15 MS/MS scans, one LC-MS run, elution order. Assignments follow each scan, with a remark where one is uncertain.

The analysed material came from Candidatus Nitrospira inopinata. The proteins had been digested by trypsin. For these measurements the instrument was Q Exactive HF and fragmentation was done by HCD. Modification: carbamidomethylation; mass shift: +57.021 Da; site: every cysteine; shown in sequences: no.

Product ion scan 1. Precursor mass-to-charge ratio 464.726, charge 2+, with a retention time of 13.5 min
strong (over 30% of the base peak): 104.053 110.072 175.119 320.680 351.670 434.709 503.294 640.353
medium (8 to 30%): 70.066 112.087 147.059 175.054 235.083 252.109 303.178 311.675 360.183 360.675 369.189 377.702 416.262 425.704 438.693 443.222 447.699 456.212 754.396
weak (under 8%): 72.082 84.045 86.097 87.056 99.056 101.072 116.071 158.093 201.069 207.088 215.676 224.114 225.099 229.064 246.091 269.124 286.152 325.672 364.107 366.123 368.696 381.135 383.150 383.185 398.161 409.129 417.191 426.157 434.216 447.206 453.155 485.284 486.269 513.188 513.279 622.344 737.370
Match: [Carbamyl]-MNHSLQR (prob. 0.90)
Assigned peaks: 84.045: Imm-Q-NH3, 86.097: Imm-L/I, 87.056: Imm-N, 101.072: Imm-Q, 104.053: Imm-M, 110.072: Imm-H, 112.087: Imm-R-NH3, 147.059: a1, 158.093: y1-NH3, 175.054: b1, 175.119: y1, 207.088: internal HS-H2O, 224.114: internal NH-CO, 225.099: internal HS, 252.109: internal NH, 286.152: y2-NH3, 303.178: y2, 311.675: y5-H2O++, 320.680: y5++, 368.696: y6-H2O++, 369.189: y6-NH3++, 377.702: y6++, 398.161: a3, 409.129: b3-NH3, 416.262: y3, 426.157: b3, 456.212: precursor-NH3++, 485.284: y4-H2O, 486.269: y4-NH3, 503.294: y4, 513.188: b4, 622.344: y5-H2O, 640.353: y5, 737.370: y6-NH3, 754.396: y6

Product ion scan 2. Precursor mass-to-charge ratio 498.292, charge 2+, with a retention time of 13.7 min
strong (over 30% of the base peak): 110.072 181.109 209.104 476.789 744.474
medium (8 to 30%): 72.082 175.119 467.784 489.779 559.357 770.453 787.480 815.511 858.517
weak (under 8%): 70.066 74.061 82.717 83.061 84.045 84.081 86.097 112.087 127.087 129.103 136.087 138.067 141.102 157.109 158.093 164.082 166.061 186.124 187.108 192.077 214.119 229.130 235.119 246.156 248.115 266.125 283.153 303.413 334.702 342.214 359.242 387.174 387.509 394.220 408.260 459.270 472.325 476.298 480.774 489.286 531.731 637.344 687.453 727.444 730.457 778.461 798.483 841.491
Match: HAGK[Carbamyl]SLLAR (prob. 0.90)
Assigned peaks: 86.097: Imm-L/I, 110.072: Imm-H, 112.087: Imm-R-NH3, 157.109: y1-H2O, 158.093: y1-NH3, 175.119: y1, 181.109: a2, 209.104: b2, 229.130: y2-NH3, 246.156: y2, 248.115: b3-H2O, 266.125: b3, 342.214: y3-NH3, 359.242: y3, 472.325: y4, 489.286: precursor-H2O++, 489.779: precursor-NH3++, 559.357: y5, 637.344: b6, 730.457: y6, 770.453: y7-NH3, 787.480: y7, 841.491: y8-NH3, 858.517: y8

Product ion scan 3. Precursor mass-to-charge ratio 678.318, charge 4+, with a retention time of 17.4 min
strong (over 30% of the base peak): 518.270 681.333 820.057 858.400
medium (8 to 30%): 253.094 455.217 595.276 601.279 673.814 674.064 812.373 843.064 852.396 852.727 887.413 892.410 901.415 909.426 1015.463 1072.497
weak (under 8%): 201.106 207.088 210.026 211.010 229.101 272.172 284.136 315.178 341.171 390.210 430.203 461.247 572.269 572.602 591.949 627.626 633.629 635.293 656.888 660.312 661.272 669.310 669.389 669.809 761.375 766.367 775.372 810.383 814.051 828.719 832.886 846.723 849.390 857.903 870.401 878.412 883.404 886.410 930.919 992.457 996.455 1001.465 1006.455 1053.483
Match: HN[Deamidated]GTRPSVSGGREYGTGSPMYGANTR (prob. 0.95)
Assigned peaks: 201.106: internal PM-CO, 229.101: internal PM, 253.094: b2, 284.136: b5++, 315.178: internal GTR, 341.171: y6++, 390.210: y3, 430.203: internal N[Deamidated]GTR, 455.217: y8++, 461.247: y4, 518.270: y5, 572.269: b17+++, 572.602: b17+++ isotope, 601.279: b18+++, 633.629: b19+++, 660.312: b13-NH3++, 673.814: precursor-H2O++++, 674.064: precursor-NH3++++, 681.333: y6, 812.373: y7, 820.057: y24+++, 849.390: b17-NH3++, 857.903: b17++, 858.400: y25+++, 901.415: b18++, 909.426: y8, 930.919: y18++, 996.455: y9, 1006.455: b20-H2O++, 1015.463: b20++, 1053.483: y10, 1072.497: y21++

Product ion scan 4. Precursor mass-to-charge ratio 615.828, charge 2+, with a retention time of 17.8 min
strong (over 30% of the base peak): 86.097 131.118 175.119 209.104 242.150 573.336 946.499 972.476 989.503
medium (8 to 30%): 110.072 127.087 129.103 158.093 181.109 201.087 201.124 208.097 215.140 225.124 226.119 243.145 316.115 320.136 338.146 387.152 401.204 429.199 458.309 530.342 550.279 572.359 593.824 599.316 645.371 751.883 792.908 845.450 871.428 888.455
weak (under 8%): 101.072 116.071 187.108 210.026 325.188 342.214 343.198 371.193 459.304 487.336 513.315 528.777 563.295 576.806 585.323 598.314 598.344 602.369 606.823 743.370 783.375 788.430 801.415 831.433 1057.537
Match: LQTGGEDALK[Carbamyl]R (prob. 0.90)
Assigned peaks: 86.097: Imm-L/I, 101.072: Imm-Q, 158.093: y1-NH3, 175.119: y1, 225.124: b2-NH3, 242.150: b2, 316.115: internal EDA, 325.188: b3-H2O, 343.198: b3, 429.199: internal EDAL, 459.304: y3, 513.315: y4-NH3, 530.342: y4, 550.279: y10-H2O++, 606.823: precursor-H2O++, 645.371: y5, 831.433: y7, 871.428: y8-NH3, 888.455: y8, 972.476: y9-NH3, 989.503: y9

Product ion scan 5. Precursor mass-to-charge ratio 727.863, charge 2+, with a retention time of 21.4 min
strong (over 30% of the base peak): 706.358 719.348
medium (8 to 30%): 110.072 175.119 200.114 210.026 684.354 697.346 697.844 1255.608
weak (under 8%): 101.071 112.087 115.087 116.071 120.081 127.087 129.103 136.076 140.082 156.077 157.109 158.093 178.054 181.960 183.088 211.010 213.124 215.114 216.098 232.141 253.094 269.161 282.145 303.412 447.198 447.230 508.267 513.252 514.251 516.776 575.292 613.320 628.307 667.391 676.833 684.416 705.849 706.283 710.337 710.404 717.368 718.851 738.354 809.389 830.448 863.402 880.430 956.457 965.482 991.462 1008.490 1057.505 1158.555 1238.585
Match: [Carbamyl]-RPTTFAYQSQGR (prob. 0.85)
Assigned peaks: 101.071: Imm-Q, 112.087: Imm-R-NH3, 120.081: Imm-F, 136.076: Imm-Y, 157.109: y1-H2O, 158.093: y1-NH3, 175.119: y1, 200.114: b1, 215.114: y2-NH3, 216.098: internal QS, 232.141: y2, 447.230: y4, 575.292: y5, 628.307: y11++, 717.368: b6, 718.851: precursor-H2O++, 719.348: precursor-NH3++, 738.354: y6, 809.389: y7, 863.402: b7-NH3, 880.430: b7, 956.457: y8, 991.462: b8-NH3, 1008.490: b8, 1057.505: y9, 1158.555: y10, 1238.585: y11-NH3, 1255.608: y11

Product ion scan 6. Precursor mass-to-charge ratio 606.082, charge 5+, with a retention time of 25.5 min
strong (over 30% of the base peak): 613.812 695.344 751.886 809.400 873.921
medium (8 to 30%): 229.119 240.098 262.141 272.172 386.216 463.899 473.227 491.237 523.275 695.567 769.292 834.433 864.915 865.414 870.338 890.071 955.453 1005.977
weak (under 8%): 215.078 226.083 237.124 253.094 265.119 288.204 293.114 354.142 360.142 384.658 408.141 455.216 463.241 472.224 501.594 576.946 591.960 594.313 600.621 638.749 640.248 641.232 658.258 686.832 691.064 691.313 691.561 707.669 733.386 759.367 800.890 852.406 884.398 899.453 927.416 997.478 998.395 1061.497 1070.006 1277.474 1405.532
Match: VEQNYDHQTYEDLYGNRGTFAHNPR with an M+2 precursor (prob. 0.99)
Assigned peaks: 229.119: b2, 237.124: internal TY-CO, 253.094: internal DH, 262.141: y4++, 265.119: internal TY, 272.172: y2, 293.114: internal YE, 386.216: y3, 408.141: internal YED, 463.899: y12+++, 491.237: internal YGNR, 501.594: y13+++, 523.275: y4, 594.313: y5, 613.812: y11++, 686.832: y12-NH3++, 695.344: y12++, 751.886: y13++, 759.367: y19+++, 800.890: y14-NH3++, 809.400: y14++, 864.915: y15-H2O++, 865.414: y15-NH3++, 873.921: y15++, 890.071: y22+++, 899.453: y8, 955.453: y16++, 1005.977: y17++, 1061.497: y18-NH3++, 1070.006: y18++

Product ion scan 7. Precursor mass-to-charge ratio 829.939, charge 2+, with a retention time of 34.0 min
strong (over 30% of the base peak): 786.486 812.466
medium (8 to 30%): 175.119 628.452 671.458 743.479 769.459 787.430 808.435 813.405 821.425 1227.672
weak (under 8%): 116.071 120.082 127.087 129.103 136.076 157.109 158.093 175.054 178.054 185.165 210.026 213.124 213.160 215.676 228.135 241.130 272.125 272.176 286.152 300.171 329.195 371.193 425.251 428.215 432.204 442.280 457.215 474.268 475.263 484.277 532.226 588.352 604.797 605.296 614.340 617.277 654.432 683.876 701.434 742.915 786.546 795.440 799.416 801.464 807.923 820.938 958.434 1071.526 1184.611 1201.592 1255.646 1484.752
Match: [Carbamyl]-MTRPTAEQIIATQR (prob. 0.85)
Assigned peaks: 157.109: y1-H2O, 158.093: y1-NH3, 175.054: b1, 175.119: y1, 286.152: y2-NH3, 371.193: internal EQI, 432.204: b3, 475.263: y4, 484.277: internal EQII, 588.352: y5, 614.340: y11++, 683.876: y12-NH3++, 701.434: y6, 742.915: y13++, 812.466: y7-NH3, 820.938: precursor-H2O++, 821.425: precursor-NH3++, 958.434: b8, 1071.526: b9, 1184.611: b10, 1227.672: y11, 1255.646: b11, 1484.752: b13

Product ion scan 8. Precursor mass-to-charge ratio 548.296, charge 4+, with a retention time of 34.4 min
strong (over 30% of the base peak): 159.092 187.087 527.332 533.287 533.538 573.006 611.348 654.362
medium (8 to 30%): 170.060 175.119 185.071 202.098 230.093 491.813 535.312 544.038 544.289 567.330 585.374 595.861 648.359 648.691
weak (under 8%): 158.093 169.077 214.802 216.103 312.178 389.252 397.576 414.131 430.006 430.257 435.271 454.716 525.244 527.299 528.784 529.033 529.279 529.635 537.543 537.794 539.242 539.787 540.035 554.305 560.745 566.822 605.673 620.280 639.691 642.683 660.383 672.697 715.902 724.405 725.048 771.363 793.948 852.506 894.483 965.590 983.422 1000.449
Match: [Carbamyl]-WEDIRQEHAIQRPVTLR (prob. 0.50)
Assigned peaks: 158.093: y1-NH3, 159.092: Imm-W, 175.119: y1, 202.098: a1, 230.093: b1, 389.252: y3, 397.576: y10+++, 430.006: y14++++, 430.257: y14++++ isotope, 435.271: y7++, 491.813: y8++, 527.299: internal IRQE, 527.332: y9++, 535.312: y13+++, 544.038: precursor-NH3++++, 544.289: precursor-NH3++++ isotope, 560.745: b8-NH3++, 573.006: y14+++, 585.374: y5, 595.861: y10++, 611.348: y15+++, 654.362: y16+++, 660.383: y11++, 715.902: y12-NH3++, 724.405: y12++, 793.948: y13-NH3++, 852.506: y7-NH3, 965.590: y8-NH3, 983.422: b7-NH3, 1000.449: b7

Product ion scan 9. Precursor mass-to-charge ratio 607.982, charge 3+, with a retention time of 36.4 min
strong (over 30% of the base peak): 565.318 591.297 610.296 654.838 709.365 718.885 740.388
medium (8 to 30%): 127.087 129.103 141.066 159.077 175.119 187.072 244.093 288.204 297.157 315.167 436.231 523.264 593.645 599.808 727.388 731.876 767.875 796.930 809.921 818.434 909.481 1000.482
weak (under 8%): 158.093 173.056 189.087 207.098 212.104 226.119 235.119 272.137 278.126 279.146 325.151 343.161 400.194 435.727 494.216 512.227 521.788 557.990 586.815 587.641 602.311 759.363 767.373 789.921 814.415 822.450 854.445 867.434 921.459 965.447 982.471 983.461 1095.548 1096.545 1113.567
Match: ADGVK[Carbamyl]GRADSIVSSFNR (prob. 0.90)
Assigned peaks: 158.093: y1-NH3, 159.077: a2, 173.056: internal DG, 175.119: y1, 187.072: b2, 244.093: b3, 272.137: y2-NH3, 315.167: a4, 325.151: b4-H2O, 343.161: b4, 400.194: internal GRAD, 436.231: y3, 523.264: y4, 610.296: y5, 654.838: y12++, 709.365: y6, 727.388: b7, 731.876: y13-NH3++, 740.388: y13++, 789.921: y14++, 809.921: y15-NH3++, 818.434: y15++, 822.450: y7, 867.434: y16-NH3++, 909.481: y8, 982.471: b10-H2O, 983.461: b10-NH3, 1000.482: b10, 1095.548: y10, 1096.545: b11-NH3, 1113.567: b11

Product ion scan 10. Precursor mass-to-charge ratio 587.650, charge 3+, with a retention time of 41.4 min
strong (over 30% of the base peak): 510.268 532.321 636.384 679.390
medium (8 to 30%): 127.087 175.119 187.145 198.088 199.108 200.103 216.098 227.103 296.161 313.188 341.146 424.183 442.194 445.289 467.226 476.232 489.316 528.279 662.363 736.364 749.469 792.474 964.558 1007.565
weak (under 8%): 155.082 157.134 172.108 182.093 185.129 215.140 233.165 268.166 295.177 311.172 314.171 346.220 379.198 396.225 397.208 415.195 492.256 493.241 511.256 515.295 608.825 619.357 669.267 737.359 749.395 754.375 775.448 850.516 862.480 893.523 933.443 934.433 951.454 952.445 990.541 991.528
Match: QAITNPENTIFSVK[Carbamyl]R (prob. 0.90)
Assigned peaks: 157.134: internal AI-CO, 172.108: a2, 175.119: y1, 182.093: b2-H2O, 185.129: internal AI, 187.145: internal IT-CO, 198.088: internal TN-H2O, 199.108: internal PE-CO, 200.103: b2, 215.140: internal IT, 216.098: internal TN, 227.103: internal PE, 295.177: b3-H2O, 296.161: b3-NH3, 313.188: b3, 341.146: internal NPE, 346.220: y2, 396.225: b4-H2O, 397.208: b4-NH3, 442.194: internal TNPE, 445.289: y3, 510.268: b5-H2O, 511.256: b5-NH3, 515.295: y4-NH3, 528.279: b5, 532.321: y4, 608.825: y10-NH3++, 662.363: y5-NH3, 679.390: y5, 736.364: b7-H2O, 754.375: b7, 775.448: y6-NH3, 792.474: y6, 893.523: y7, 951.454: b9-H2O, 952.445: b9-NH3, 990.541: y8-NH3, 1007.565: y8

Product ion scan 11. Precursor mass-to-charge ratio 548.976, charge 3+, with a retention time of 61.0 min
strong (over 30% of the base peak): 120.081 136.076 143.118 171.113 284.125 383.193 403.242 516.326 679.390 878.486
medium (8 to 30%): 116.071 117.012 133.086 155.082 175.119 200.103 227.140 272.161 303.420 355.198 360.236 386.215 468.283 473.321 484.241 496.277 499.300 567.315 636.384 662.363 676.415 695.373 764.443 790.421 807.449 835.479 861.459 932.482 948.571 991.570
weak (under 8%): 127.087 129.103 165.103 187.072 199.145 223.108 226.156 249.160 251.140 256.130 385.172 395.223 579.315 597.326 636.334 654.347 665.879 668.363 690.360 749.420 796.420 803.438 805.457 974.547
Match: GITPGEVLAQYLGK[Carbamyl]R (prob. 0.90)
Assigned peaks: 127.087: internal PG-CO, 136.076: Imm-Y, 143.118: a2, 155.082: internal PG, 165.103: y2-NH3++, 171.113: b2, 175.119: y1, 187.072: internal GE, 200.103: internal AQ, 256.130: internal TPG, 272.161: b3, 284.125: internal PGE, 383.193: internal PGEV, 385.172: internal TPGE, 386.215: y3-NH3, 403.242: y3, 496.277: internal PGEVL, 499.300: y4-NH3, 516.326: y4, 567.315: internal PGEVLA, 636.334: b7-H2O, 654.347: b7, 662.363: y5-NH3, 679.390: y5, 749.420: b8-H2O, 790.421: y6-NH3, 807.449: y6, 861.459: y7-NH3, 878.486: y7, 974.547: y8-NH3, 991.570: y8

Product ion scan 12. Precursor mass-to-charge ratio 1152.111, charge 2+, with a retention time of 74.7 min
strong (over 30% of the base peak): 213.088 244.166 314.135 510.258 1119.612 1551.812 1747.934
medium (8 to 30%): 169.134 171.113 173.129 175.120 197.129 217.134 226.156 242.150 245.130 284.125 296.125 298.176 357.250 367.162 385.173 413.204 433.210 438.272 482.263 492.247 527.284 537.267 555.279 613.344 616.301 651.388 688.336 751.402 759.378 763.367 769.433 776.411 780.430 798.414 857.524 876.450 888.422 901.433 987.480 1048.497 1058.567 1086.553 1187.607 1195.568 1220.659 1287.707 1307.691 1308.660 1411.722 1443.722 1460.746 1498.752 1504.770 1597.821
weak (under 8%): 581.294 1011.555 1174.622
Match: VAAPDTPVPFSTPLEEFFLPK with an M+1 precursor (prob. 0.99)
Assigned peaks: 171.113: b2, 226.156: y2-H2O, 242.150: b3, 244.166: y2, 284.125: internal APD, 296.125: internal PDT-H2O, 298.176: internal TPV, 314.135: internal PDT, 357.250: y3, 385.173: internal APDT, 413.204: internal DTPV, 433.210: internal PFST, 510.258: internal PDTPV, 527.284: a6, 537.267: b6-H2O, 555.279: b6, 616.301: internal PLEEF, 651.388: y5, 751.402: b8, 763.367: internal PLEEFF, 776.411: y13++, 780.430: y6, 1119.612: y9, 1220.659: y10, 1307.691: y11, 1504.770: b15-H2O, 1551.812: y13, 1747.934: y15

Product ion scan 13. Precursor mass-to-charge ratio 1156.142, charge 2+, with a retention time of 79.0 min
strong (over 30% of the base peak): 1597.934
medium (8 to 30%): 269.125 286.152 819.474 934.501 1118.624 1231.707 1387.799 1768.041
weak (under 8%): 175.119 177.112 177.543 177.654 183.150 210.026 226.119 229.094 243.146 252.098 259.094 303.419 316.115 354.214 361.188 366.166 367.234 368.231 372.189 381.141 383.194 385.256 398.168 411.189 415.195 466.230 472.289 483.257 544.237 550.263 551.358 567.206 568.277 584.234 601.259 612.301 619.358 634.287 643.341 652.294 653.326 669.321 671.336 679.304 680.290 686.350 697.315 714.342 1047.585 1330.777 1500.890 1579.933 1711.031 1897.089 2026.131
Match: NK[Carbamyl]EEGLPIGVIAIDSIFSPIR (prob. 0.85); else [Carbamyl]-NKEEGLPIGVIAIDSIFSPIR (prob. 0.05)
The doubt is over which residue is modified.
Assigned peaks under the best match: 175.119: y1, 259.094: internal EE, 269.125: b2-NH3, 286.152: b2, 316.115: internal EEG, 367.234: internal PIGV, 368.231: y3-NH3, 385.256: y3, 398.168: b3-NH3, 415.195: b3, 472.289: y4, 544.237: b4, 551.358: internal PIGVIA, 584.234: b5-NH3, 601.259: b5, 619.358: y5, 686.350: a6, 697.315: b6-NH3, 714.342: b6, 819.474: y7, 934.501: y8, 1047.585: y9, 1118.624: y10, 1231.707: y11, 1330.777: y12, 1387.799: y13, 1500.890: y14, 1579.933: y15-H2O, 1597.934: y15, 1711.031: y16, 1768.041: y17, 1897.089: y18, 2026.131: y19

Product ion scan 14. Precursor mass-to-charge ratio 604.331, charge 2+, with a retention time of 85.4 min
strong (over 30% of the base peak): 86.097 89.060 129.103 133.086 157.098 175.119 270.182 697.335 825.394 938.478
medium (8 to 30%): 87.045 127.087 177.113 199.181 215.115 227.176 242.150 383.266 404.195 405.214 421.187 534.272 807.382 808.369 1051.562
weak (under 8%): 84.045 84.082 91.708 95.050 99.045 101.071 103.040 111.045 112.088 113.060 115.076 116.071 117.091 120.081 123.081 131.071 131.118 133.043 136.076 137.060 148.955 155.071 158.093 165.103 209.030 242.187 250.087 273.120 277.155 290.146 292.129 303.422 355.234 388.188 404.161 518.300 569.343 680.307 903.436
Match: [Carbamyl]-LLIQYLMDR (prob. 0.90)
Assigned peaks: 84.045: Imm-Q-NH3, 86.097: Imm-L/I, 101.071: Imm-Q, 112.088: Imm-R-NH3, 129.103: a1, 136.076: Imm-Y, 157.098: b1, 158.093: y1-NH3, 175.119: y1, 199.181: internal LI-CO, 227.176: internal LI, 242.150: internal IQ, 242.187: a2, 270.182: b2, 273.120: y2-NH3, 277.155: internal YL, 290.146: y2, 292.129: internal QY, 355.234: internal LIQ, 383.266: b3, 404.161: y3-NH3, 404.195: y6-H2O++, 405.214: internal IQY, 421.187: y3, 518.300: internal LIQY, 534.272: y4, 680.307: y5-NH3, 697.335: y5, 807.382: y6-H2O, 808.369: y6-NH3, 825.394: y6, 938.478: y7, 1051.562: y8

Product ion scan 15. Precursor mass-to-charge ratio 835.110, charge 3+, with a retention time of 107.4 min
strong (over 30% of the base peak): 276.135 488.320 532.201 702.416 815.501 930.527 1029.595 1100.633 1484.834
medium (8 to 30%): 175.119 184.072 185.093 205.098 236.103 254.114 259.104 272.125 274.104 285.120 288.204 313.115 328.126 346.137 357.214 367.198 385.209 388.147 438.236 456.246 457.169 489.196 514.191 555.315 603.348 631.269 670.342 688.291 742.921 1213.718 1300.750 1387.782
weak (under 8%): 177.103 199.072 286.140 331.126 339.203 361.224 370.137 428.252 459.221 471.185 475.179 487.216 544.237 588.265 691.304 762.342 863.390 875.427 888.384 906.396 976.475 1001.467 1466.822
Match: [Carbamyl]-TGGSEGVGFAIPSSIAVDIVDSLLR (prob. 0.90)
Assigned peaks: 175.119: y1, 177.103: internal GF-CO, 184.072: b2-H2O, 185.093: internal PS, 205.098: internal GF, 254.114: internal PSS-H2O, 259.104: b3, 272.125: internal PSS, 274.104: internal GSE, 276.135: internal GFA, 286.140: internal EGV, 288.204: y2, 328.126: b4-H2O, 331.126: internal GGSE, 346.137: b4, 385.209: internal IPSS, 456.246: internal PSSIA, 457.169: b5-H2O, 475.179: b5, 488.320: y4, 514.191: b6-H2O, 532.201: b6, 555.315: internal PSSIAV, 603.348: y5, 631.269: b7, 688.291: b8, 702.416: y6, 742.921: y14++, 815.501: y7, 888.384: b10-H2O, 906.396: b10, 930.527: y8, 1001.467: b11-H2O, 1029.595: y9, 1100.633: y10, 1213.718: y11, 1300.750: y12, 1387.782: y13, 1466.822: y14-H2O, 1484.834: y14